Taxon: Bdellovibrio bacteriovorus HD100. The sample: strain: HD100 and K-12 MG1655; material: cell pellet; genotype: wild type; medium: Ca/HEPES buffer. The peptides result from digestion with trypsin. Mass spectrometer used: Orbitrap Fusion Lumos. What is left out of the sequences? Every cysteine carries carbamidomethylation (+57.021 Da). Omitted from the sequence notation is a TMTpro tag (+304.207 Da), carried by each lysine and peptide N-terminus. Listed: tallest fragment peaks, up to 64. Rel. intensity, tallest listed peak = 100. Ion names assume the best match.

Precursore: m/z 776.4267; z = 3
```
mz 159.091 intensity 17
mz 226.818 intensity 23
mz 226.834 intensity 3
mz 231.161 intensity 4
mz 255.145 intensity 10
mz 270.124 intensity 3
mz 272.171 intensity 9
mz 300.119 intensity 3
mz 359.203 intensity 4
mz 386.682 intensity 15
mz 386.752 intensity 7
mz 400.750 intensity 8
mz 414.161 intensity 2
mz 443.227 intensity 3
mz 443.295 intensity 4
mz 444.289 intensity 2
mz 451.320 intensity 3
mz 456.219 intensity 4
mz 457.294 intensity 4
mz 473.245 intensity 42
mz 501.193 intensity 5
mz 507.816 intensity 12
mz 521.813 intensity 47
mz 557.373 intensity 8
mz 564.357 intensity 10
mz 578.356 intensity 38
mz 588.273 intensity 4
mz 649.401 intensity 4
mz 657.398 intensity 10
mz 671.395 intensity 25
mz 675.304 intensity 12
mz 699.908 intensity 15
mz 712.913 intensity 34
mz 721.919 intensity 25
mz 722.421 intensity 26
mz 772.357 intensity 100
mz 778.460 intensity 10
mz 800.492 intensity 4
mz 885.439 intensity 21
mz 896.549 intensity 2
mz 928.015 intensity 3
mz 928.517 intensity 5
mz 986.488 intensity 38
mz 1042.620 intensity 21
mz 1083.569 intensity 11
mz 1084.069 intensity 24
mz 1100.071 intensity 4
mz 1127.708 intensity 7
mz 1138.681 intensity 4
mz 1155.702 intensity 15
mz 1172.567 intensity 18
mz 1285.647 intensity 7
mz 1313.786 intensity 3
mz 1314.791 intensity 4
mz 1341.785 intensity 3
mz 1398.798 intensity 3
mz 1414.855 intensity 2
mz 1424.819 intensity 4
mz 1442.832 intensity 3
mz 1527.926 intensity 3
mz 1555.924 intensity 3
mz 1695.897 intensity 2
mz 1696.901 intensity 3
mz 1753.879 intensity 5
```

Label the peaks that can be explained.
y2 +PR 272.171; y3 +S 359.203; y4 +N 473.245; y5 +D 588.273; y6 +S 675.304; y7 +P 772.357; y7++ 386.682; y8 +L 885.439; y8++ 443.227; y9 +T 986.488; y10 +W 1172.567; y11 +L 1285.647; y15 1753.879; b1++ +R 231.161; b4 +IPE 800.492; b4++ 400.750; b5++ +L 457.294; b6 +E 1042.620; b6++ 521.813; b7 +L 1155.702; b7++ 578.356; b8 +W 1341.785; b8++ 671.395; b9 +T 1442.832; b9++ 721.919; b10 +L 1555.924; b10++ 778.460; b13++ +PSD 928.015; y2-NH3 255.145; y4-NH3 456.219; b2-NH3 557.373; b5-NH3 896.549; b7-NH3 1138.681; b9-H2O 1424.819; b9-H2O++ 712.913; a7 1127.708; a8 1313.786; a10 1527.926; PSD internal 300.119; PSDN internal 414.161; PSDNS internal 501.193; imm. W 159.091; b9++ iso1 722.421; b13++ iso1 928.517; a8 iso1 1314.791

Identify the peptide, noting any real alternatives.
* RIPELELWTLPSDNSPR: high

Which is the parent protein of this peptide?
Uncharacterized protein (Bd0609, Q6MQ72), residues 103 to 119.

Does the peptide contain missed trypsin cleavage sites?
1 left uncut: after R1.